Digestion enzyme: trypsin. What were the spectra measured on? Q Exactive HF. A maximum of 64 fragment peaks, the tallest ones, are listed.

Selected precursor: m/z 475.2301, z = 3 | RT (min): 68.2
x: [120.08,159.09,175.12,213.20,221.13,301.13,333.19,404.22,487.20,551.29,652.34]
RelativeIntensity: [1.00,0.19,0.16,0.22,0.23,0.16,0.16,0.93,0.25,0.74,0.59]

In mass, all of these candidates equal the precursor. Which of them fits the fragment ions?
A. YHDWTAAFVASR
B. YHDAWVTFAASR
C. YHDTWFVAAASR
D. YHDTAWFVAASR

Option: B; peptide: YHDAWVTFAASR.

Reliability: 0.99
Ions assigned: 120.08 (F immonium), 159.09 (W immonium), 175.12 (y1), 301.13 (b2), 333.19 (y3), 404.22 (y4), 487.20 (b4), 551.29 (y5), 652.34 (y6)